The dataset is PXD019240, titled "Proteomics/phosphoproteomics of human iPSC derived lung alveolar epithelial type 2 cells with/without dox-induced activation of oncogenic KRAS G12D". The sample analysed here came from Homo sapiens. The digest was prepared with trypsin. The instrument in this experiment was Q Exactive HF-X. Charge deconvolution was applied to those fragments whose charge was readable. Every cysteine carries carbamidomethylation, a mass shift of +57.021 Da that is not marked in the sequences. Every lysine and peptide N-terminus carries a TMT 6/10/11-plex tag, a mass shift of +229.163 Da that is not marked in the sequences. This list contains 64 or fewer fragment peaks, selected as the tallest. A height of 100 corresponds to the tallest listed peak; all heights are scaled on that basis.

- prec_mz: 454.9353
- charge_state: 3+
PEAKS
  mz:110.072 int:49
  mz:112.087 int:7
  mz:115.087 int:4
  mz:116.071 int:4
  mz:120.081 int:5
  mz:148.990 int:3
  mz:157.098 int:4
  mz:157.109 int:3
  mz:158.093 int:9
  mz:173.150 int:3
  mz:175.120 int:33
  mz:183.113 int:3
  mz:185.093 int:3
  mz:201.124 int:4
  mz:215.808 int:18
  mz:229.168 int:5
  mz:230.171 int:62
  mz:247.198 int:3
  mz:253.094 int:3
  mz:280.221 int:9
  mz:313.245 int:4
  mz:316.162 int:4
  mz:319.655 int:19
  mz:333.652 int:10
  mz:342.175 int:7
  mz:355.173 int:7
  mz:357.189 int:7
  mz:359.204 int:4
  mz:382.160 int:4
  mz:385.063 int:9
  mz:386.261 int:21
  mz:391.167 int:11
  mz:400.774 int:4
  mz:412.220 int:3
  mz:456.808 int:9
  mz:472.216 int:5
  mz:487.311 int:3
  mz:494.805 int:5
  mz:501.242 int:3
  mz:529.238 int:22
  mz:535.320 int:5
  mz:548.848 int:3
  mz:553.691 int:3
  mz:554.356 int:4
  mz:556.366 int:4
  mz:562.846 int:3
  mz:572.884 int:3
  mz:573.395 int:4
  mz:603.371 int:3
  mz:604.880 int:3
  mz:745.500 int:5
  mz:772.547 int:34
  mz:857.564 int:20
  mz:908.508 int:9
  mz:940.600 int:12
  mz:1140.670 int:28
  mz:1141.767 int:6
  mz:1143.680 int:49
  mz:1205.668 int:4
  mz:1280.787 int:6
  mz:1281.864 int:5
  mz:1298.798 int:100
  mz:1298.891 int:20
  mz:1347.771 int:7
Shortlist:
* KGGVGM[+15.9949]PSR - 0.90
PTMs: oxidation on M6; Monoisotopic mass: 1361.7855 Da; Error: -1.0 ppm; Bond coverage: 4 of 8; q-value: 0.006; Neutral mass: 1361.784 Da; Residues whose order the peaks leave open: K1-V4, P7-S8
Ion assignments:
- 230.17: cleaved tag
- 175.12: y1
- 857.56: b5
- 940.60: b6-CH4SO
- 158.09: y1-NH3
- 342.18: y3-NH3
- 112.09: imm R-NH3
- 400.77: b4(2+)
- 359.20: y3
- 157.11: y1-H2O